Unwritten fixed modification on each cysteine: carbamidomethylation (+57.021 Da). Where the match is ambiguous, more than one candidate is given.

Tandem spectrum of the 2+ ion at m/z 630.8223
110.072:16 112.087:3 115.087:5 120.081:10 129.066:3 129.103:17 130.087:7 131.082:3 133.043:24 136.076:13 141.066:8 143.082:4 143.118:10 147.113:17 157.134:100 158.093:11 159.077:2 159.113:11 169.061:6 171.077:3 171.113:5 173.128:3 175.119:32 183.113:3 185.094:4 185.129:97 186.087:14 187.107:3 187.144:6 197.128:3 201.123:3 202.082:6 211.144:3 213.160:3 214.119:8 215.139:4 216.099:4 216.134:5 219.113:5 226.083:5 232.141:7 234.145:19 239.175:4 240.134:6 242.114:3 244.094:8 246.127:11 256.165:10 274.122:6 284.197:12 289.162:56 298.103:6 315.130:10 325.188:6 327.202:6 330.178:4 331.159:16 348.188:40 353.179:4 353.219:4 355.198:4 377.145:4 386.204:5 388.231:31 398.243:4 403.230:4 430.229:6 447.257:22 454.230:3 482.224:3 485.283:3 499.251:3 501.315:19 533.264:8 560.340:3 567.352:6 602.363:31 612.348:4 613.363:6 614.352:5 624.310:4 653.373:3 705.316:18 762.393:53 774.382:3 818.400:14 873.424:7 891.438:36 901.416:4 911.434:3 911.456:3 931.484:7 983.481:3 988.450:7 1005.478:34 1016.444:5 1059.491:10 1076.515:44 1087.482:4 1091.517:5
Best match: ALANECTLVGGR (near certain, 99%)
PTMs: only the fixed ones
Theoretical neutral mass: 1259.6292 Da
Mass error: +0.7 ppm
Explained intensity: 59%
Bonds covered: 10 of 11
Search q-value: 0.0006
Measured neutral mass: 1259.630 Da
Residues whose order the peaks leave open: A1-L2
Fragment assignments:
  157.134 a2
  185.129 b2
  289.162 y3
  762.393 y7
  1076.515 y10
  891.438 y8
  1005.478 y9
  175.119 y1
  602.363 y6
  388.231 y4
  133.043 C(cam) immonium
  501.315 y5
  186.087 int. AN
  158.093 y1-NH3
  1059.491 y10-NH3
  315.130 int. ANE
  256.165 b3
  214.119 int. VGG
  244.094 int. NE
  988.450 y9-NH3
  232.141 y2
  327.202 int. LVGG
  187.144 int. TL-CO
  226.083 int. NE-H2O
  216.099 int. NE-CO
  353.179 b4-NH3
  215.139 int. TL
  482.224 b5-NH3
  112.087 R-NH3 immonium
  213.160 int. LV
  499.251 b5
  197.128 int. TL-H2O

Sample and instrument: The study covers Spodoptera frugiperda and Trichoplusia ni. Recorded for this sample: strain: Sf21; material: cells; extract: tryptic peptides, high pH reversed-phase prefractionated; method: MaxQuant Andromeda peak list, HCD FTMS. The protease here was trypsin. Where isotope peaks gave a fragment's charge, it was converted to its singly charged m/z.